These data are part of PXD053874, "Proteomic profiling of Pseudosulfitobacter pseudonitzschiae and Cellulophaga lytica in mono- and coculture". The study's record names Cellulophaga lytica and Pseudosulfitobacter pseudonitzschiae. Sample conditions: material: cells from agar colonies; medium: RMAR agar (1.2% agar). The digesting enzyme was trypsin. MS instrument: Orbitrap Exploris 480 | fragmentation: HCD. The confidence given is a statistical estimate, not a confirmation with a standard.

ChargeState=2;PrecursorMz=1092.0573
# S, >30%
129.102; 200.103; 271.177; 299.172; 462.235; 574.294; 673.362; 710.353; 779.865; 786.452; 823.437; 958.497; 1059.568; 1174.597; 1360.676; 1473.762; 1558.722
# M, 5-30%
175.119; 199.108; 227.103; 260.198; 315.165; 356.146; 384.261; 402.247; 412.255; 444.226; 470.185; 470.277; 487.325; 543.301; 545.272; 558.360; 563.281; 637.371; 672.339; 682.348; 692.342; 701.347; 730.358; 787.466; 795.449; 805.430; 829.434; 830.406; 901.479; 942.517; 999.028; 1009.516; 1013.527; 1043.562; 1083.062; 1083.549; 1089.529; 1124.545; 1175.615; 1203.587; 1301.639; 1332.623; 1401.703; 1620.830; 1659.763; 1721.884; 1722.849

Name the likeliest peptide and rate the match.
GEKFTFIWDGSEEVANLLK (confident)

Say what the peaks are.
y1-H2O at 129.102 | y2 at 260.198 | int ANL at 299.172 | b3 at 315.165 | int ANLL at 412.255 | b4-H2O at 444.226 | b4 at 462.235 | y4 at 487.325 | b5-H2O at 545.272 | y5 at 558.360 | b5 at 563.281 | b6-H2O at 692.342 | b6 at 710.353 | b7-H2O at 805.430 | b7 at 823.437 | y17++ at 999.028 | b8 at 1009.516 | y10 at 1059.568 | p-H2O++ at 1083.062 | p-NH3++ at 1083.549 | b9 at 1124.545 | y11 at 1174.597 | y12 at 1360.676 | y13 at 1473.762 | y14 at 1620.830 | y15 at 1721.884